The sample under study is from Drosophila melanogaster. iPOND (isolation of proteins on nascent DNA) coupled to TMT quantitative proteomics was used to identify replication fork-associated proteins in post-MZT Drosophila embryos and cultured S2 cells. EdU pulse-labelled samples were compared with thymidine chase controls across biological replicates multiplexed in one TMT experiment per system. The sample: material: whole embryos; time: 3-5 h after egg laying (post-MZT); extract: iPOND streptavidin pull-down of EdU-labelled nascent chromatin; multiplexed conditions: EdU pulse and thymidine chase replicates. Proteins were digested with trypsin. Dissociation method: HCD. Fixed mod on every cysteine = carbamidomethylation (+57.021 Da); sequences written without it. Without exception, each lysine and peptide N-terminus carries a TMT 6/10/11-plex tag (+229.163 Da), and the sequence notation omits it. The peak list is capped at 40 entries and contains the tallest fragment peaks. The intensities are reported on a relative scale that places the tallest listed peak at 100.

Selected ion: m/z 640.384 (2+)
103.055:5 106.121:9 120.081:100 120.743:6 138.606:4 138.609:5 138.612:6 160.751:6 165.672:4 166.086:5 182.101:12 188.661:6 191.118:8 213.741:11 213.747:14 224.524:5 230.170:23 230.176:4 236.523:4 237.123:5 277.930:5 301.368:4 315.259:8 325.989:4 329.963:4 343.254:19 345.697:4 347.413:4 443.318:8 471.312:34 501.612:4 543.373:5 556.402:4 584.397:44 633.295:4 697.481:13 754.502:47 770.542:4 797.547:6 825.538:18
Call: LQLLGAAAFF
Confidence in the match: 0.99
Formula: C60[13C]4H99N12[15N]O14; Calculated monoisotopic mass: 1278.7539 Da; Intensity explained: 68%; Bond coverage: 7 of 9; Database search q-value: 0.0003; Organism: Drosophila melanogaster; Precursor neutral mass: 1278.753 Da; Residues the ladder does not order: A7-F9
Peak assignments: Imm-F (120.081), y(1) (166.086), intact tag (230.170), a(1) (315.259), b(1) (343.254), a(2) (443.318), b(2) (471.312), a(3) (556.402), b(3) (584.397), b(4) (697.481), b(5) (754.502), a(6) (797.547), b(6) (825.538)